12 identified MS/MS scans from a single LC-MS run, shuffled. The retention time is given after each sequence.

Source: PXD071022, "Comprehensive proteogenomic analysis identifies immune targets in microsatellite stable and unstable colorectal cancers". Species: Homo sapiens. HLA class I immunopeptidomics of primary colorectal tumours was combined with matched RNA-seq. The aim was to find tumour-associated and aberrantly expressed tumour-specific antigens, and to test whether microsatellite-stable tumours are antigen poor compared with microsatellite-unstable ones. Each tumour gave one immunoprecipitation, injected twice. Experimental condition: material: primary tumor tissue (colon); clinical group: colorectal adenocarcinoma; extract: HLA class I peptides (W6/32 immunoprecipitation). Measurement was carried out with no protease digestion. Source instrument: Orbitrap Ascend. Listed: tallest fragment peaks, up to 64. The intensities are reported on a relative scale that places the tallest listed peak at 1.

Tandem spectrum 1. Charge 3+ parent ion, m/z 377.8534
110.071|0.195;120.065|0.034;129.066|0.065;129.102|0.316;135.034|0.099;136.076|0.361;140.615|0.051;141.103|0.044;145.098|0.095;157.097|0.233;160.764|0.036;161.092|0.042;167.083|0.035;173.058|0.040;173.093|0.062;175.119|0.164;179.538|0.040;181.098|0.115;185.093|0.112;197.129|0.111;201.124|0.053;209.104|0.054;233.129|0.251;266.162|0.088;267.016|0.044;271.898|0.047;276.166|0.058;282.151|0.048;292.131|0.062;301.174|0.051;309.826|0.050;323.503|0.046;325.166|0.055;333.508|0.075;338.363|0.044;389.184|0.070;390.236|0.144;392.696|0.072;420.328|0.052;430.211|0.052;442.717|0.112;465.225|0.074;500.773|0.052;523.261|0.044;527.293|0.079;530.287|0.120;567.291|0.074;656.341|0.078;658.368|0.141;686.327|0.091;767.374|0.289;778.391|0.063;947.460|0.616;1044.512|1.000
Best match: SPYQEHKTAA (99%)
Peak identities: immonium H = 110.071, immonium Y = 136.076, int. TA-CO = 145.098, a2 = 157.097, y2 = 161.092, b2-H2O = 167.083, int. TA = 173.093, b2 = 185.093, int. HK = 266.162, int. YQ = 292.131, int. PYQ = 389.184, y4 = 390.236, y7^2 = 392.696, y8-H2O^2 = 465.225, int. QEHK = 523.261, y5 = 527.293, y6 = 656.341, y7-NH3 = 767.374, y8 = 947.460, y9 = 1044.512
RT: 12.6 min

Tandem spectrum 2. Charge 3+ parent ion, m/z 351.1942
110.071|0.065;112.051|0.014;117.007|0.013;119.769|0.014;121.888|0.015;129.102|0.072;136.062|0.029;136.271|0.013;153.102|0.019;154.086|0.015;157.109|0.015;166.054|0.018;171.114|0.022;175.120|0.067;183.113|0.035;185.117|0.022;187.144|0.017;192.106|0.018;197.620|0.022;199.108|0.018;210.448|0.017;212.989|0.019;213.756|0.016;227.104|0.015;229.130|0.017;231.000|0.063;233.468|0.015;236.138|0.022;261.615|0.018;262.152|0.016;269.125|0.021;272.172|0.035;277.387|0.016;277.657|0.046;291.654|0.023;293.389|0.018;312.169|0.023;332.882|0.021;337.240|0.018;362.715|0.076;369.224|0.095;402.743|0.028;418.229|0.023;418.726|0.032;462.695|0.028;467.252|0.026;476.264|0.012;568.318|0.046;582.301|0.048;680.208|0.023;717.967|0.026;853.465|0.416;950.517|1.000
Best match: TPERAQPPR (99%)
Peak identities: y1-H2O = 157.109, a2 = 171.114, y1 = 175.120, y3^2 = 185.117, b2 = 199.108, int. PE = 227.104, y2 = 272.172, y6^2 = 362.715, y3 = 369.224, y7-H2O^2 = 418.229, y7-NH3^2 = 418.726, y8-NH3^2 = 467.252, y5 = 568.318, int. PERAQ = 582.301, y7 = 853.465, y8 = 950.517
RT: 12.6 min

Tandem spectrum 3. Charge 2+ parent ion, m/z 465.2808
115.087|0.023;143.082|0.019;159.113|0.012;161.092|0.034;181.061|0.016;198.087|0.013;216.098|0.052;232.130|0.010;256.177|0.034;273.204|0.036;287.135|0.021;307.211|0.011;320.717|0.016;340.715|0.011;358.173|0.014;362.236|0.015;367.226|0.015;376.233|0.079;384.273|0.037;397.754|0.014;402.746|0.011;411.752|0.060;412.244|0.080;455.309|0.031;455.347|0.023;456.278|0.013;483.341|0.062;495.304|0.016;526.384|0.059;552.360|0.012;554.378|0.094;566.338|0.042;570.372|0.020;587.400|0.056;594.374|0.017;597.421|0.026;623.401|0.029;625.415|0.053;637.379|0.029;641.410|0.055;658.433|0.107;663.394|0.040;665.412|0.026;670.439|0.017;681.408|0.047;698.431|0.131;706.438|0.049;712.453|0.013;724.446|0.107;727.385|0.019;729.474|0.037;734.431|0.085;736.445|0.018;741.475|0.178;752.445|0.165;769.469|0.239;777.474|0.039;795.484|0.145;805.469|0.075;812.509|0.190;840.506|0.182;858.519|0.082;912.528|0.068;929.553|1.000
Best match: RVKVSQAAA (99%)
Peak identities: y2-H2O = 143.082, y2 = 161.092, y3 = 232.130, b2 = 256.177, int. SQA = 287.135, b6-H2O^2 = 340.715, int. SQAA = 358.173, b7-H2O^2 = 376.233, b3 = 384.273, b8-H2O^2 = 411.752, b8-NH3^2 = 412.244, a4 = 455.347, p-H2O^2 = 456.278, b4 = 483.341, b5-H2O = 552.360, b5 = 570.372, a6 = 670.439, b6-NH3 = 681.408, b6 = 698.431, a7 = 741.475, b7-NH3 = 752.445, b7 = 769.469, a8 = 812.509, b8 = 840.506, p = 929.553
RT: 13.3 min

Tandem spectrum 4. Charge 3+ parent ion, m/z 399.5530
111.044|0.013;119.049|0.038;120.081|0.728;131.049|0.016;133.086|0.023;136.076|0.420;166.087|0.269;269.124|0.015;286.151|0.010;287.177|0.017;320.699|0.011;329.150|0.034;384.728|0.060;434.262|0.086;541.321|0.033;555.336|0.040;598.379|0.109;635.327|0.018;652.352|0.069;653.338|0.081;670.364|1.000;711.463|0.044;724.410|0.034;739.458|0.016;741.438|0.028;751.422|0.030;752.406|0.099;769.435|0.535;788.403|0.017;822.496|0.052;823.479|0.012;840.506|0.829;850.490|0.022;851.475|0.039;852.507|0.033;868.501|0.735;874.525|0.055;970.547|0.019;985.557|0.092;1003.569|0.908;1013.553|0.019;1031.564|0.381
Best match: ERIRDVVYF (99%)
Peak identities: immonium F = 120.081, immonium Y = 136.076, y1 = 166.087, b2-NH3 = 269.124, b2 = 286.151, y2 = 329.150, int. RIRD = 541.321, b4 = 555.336, b5-H2O = 652.352, b5-NH3 = 653.338, b5 = 670.364, a6 = 741.438, b6-H2O = 751.422, b6-NH3 = 752.406, b6 = 769.435, a7 = 840.506, b7-H2O = 850.490, b7-NH3 = 851.475, b7 = 868.501, a8 = 1003.569, b8-H2O = 1013.553, b8 = 1031.564
RT: 74.7 min

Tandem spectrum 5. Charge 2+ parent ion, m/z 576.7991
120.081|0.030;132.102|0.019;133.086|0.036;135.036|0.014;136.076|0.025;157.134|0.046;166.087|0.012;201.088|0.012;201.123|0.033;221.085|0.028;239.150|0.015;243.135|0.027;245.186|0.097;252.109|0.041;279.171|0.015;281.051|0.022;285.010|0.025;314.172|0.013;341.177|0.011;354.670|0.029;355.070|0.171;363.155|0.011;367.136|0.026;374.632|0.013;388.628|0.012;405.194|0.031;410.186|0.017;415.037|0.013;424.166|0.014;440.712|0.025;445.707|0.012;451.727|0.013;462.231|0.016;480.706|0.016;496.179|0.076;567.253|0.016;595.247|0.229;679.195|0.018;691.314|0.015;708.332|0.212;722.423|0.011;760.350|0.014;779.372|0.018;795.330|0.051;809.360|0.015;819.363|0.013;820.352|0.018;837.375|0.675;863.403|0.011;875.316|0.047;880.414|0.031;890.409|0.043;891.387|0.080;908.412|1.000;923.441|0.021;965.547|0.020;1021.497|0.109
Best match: NHDEVLEALL (99%)
Peak identities: y1 = 132.102, int. EA = 201.088, int. LE = 243.135, y2 = 245.186, b2 = 252.109, int. LEA = 314.172, b6^2 = 354.670, b3 = 367.136, b7-H2O^2 = 410.186, b8-H2O^2 = 445.707, b4 = 496.179, a5 = 567.253, b5 = 595.247, b6 = 708.332, b7-H2O = 819.363, b7-NH3 = 820.352, b7 = 837.375, a8 = 880.414, b8-H2O = 890.409, b8-NH3 = 891.387, b8 = 908.412, b9 = 1021.497
RT: 101.0 min

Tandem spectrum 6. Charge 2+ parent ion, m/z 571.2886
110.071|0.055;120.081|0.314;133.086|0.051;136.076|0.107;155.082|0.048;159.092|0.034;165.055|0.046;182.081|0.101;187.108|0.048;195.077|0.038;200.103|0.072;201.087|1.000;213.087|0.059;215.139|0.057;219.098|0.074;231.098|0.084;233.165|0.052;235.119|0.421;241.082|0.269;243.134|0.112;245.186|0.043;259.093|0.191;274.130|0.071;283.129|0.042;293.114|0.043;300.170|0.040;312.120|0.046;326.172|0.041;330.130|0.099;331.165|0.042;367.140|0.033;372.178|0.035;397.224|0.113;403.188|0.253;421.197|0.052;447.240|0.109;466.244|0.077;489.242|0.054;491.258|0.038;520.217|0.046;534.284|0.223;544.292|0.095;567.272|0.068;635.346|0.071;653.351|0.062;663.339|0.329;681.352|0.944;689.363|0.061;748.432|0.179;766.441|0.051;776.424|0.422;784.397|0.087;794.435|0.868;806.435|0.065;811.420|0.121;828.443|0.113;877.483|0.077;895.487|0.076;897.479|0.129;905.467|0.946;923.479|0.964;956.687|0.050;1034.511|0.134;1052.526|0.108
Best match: HPWLFIEEA (99%)
Peak identities: immonium H = 110.071, immonium F = 120.081, immonium W = 159.092, y2-H2O = 201.087, int. IE-CO = 215.139, y2 = 219.098, int. EE-CO = 231.098, b2 = 235.119, int. EE-H2O = 241.082, int. IE = 243.134, int. EE = 259.093, int. WL = 300.170, y3-H2O = 330.130, int. IEE = 372.178, int. PWL = 397.224, b3-H2O = 403.188, b3 = 421.197, int. WLF = 447.240, b4 = 534.284, int. PWLF = 544.292, b5-H2O = 663.339, b5 = 681.352, a6 = 766.441, b6-H2O = 776.424, b6 = 794.435, a7 = 895.487, b7-H2O = 905.467, b7 = 923.479, b8-H2O = 1034.511, b8 = 1052.526
RT: 105.8 min

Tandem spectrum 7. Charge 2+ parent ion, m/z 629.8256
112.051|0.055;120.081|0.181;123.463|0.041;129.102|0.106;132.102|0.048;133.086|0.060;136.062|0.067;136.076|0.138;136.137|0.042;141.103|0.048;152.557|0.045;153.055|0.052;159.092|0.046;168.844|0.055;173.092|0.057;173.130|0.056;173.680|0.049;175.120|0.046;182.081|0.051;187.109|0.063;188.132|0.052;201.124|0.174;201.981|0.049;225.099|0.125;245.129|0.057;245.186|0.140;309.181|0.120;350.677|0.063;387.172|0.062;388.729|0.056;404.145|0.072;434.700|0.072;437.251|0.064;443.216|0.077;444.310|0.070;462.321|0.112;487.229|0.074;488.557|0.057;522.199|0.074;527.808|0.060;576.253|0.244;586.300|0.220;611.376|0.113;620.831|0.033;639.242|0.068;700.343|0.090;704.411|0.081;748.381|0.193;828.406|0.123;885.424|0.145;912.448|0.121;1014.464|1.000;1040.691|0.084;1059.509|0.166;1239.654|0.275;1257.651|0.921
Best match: SHVYVNQGEIL (99%)
Peak identities: y1 = 132.102, immonium Y = 136.076, b2 = 225.099, y2 = 245.186, b6^2 = 350.677, b8-NH3^2 = 434.700, b8^2 = 443.216, b4 = 487.229, b5 = 586.300, b6 = 700.343, b7 = 828.406, b8 = 885.424, b9 = 1014.464
RT: 65.9 min

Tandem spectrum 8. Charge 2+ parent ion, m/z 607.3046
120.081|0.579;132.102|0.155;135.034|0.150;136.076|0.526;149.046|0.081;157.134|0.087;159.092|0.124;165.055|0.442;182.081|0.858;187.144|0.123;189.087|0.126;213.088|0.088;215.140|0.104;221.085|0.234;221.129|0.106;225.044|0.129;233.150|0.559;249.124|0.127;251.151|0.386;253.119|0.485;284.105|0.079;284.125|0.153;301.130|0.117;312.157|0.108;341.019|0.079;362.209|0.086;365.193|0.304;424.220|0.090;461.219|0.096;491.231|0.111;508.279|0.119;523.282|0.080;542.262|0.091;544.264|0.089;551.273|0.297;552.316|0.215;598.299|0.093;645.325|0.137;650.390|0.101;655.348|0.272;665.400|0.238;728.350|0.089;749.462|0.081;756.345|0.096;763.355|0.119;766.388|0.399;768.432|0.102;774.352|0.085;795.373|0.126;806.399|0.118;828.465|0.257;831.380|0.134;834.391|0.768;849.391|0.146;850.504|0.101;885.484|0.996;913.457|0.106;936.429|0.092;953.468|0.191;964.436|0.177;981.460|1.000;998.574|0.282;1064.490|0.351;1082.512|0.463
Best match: LHNWPDAFTL (99%)
Peak identities: immonium F = 120.081, y1 = 132.102, immonium W = 159.092, y2-H2O = 215.140, y2 = 233.150, b2 = 251.151, int. PDA = 284.125, y3-H2O = 362.209, b3 = 365.193, b8^2 = 491.231, a4 = 523.282, b4 = 551.273, p-H2O^2 = 598.299, y6-H2O = 645.325, b6 = 763.355, a7 = 806.399, b7 = 834.391, a8 = 953.468, b8-NH3 = 964.436, b8 = 981.460, b9-H2O = 1064.490, b9 = 1082.512
Likely interfering peptide: DTIGYLLTRY/2 at m/z 607.83, with y1 = 182.081, y4 = 552.316, y5 = 665.400, y6 = 828.465, y7 = 885.484, y8 = 998.574
RT: 106.5 min

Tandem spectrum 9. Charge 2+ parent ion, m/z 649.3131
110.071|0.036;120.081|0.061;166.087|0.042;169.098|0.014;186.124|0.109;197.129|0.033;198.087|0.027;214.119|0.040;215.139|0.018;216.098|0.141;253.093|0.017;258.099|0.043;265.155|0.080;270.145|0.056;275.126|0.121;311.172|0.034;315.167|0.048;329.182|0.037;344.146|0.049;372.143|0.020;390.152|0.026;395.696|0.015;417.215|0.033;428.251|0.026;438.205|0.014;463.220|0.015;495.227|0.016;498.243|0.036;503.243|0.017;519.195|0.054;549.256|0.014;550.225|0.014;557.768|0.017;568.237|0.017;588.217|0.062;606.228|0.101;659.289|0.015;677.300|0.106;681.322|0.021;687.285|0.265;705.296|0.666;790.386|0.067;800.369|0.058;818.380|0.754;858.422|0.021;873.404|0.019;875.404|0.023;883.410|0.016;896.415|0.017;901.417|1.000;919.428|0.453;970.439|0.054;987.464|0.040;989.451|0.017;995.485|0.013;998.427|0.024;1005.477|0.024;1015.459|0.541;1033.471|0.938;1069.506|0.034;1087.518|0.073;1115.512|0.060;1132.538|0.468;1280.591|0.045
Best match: HHDESVLTNVF (99%)
Peak identities: immonium H = 110.071, immonium F = 120.081, y1 = 166.087, int. NV-CO = 186.124, int. LT-H2O = 197.129, int. TN-H2O = 198.087, int. NV = 214.119, int. LT = 215.139, int. TN = 216.098, int. HD = 253.093, y2 = 265.155, b2 = 275.126, int. LTN-H2O = 311.172, int. TNV = 315.167, int. LTN = 329.182, b6-H2O^2 = 344.146, b3-H2O = 372.143, b3 = 390.152, int. VLTN = 428.251, y4-NH3 = 463.220, b4 = 519.195, b10-H2O^2 = 557.768, b5-H2O = 588.217, b5 = 606.228, a6 = 677.300, b6-H2O = 687.285, b6 = 705.296, a7 = 790.386, b7-H2O = 800.369, b7 = 818.380, b8-H2O = 901.417, b8 = 919.428, a9 = 1005.477, b9-H2O = 1015.459, b9 = 1033.471, b10-NH3 = 1115.512, b10 = 1132.538
RT: 78.8 min

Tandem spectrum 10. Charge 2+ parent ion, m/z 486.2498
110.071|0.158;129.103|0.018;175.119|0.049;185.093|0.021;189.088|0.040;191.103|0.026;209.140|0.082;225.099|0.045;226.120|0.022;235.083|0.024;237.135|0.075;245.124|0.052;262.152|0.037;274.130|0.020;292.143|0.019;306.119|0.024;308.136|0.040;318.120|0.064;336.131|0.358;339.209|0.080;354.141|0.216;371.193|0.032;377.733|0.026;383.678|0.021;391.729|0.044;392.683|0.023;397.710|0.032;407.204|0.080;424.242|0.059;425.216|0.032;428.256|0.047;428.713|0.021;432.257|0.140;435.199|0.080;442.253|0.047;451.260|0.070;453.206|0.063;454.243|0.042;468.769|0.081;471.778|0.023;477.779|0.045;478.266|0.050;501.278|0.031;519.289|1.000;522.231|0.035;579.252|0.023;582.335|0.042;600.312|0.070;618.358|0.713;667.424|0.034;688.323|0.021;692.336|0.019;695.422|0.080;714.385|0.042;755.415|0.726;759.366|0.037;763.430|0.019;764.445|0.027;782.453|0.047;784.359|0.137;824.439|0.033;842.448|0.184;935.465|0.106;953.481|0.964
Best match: ESHVSGISR (99%)
Peak identities: immonium H = 110.071, y1 = 175.119, a2 = 189.088, int. HV-CO = 209.140, int. SH = 225.099, int. HV = 237.135, y2-NH3 = 245.124, y2 = 262.152, b3-H2O = 336.131, b3 = 354.141, a4 = 425.216, y4 = 432.257, b4-H2O = 435.199, b4 = 453.206, y5-H2O = 501.278, y5 = 519.289, b5-H2O = 522.231, b6-H2O = 579.252, y6 = 618.358, b7-H2O = 692.336, y7 = 755.415, y8-H2O = 824.439, y8 = 842.448
Likely interfering peptide: RPAEKLSTA/2 at m/z 486.78, with y2 = 191.103, b4 = 454.243, b5 = 582.335, b6 = 695.422, b7 = 782.453
RT: 15.8 min

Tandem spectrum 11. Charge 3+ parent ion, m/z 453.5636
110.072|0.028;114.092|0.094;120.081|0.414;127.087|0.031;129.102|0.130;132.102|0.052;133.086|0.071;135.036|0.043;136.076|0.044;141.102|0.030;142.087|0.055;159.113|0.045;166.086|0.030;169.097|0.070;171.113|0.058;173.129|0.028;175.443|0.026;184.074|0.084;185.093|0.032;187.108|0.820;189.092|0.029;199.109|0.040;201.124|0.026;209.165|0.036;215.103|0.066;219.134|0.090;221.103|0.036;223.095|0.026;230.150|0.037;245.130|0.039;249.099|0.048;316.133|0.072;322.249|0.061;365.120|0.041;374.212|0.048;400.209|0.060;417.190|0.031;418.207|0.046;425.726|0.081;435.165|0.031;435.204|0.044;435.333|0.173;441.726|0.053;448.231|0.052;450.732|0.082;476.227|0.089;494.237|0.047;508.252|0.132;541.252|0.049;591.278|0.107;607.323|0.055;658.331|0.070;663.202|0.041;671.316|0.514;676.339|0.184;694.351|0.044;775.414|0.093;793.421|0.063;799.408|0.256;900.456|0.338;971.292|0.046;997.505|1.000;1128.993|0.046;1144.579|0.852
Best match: DVFPTKYGREF (99%)
Peak identities: immonium F = 120.081, immonium Y = 136.076, y1 = 166.086, int. PT-CO = 171.113, a2 = 187.108, int. PT = 199.109, b2 = 215.103, int. TK = 230.150, int. FP = 245.130, y6^2 = 400.209, y7-H2O^2 = 441.726, y7^2 = 450.732, y4 = 508.252, y5 = 671.316, y6 = 799.408, y7 = 900.456, y8 = 997.505, y9 = 1144.579
RT: 73.6 min

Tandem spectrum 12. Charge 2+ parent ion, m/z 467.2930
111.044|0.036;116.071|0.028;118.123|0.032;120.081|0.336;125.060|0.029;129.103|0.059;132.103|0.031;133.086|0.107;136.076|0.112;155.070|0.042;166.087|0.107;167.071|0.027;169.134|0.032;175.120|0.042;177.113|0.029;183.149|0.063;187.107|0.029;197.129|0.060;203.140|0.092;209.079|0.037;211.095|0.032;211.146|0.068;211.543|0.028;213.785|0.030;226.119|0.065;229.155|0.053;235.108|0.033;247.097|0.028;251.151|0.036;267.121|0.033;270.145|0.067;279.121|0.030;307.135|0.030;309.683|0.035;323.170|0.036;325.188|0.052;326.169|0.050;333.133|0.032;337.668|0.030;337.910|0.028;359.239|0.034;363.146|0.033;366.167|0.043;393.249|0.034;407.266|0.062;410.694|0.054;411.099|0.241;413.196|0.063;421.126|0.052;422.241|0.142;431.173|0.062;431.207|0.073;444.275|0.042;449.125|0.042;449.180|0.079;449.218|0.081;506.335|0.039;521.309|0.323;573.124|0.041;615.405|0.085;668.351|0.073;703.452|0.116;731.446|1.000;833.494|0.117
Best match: VPQPVPLIA (95%)
Peak identities: a2 = 169.134, b2 = 197.129, y2 = 203.140, int. PQP = 323.170, b3 = 325.188, int. PVPL = 407.266, b4 = 422.241, b5 = 521.309, a7 = 703.452, b7 = 731.446
RT: 83.9 min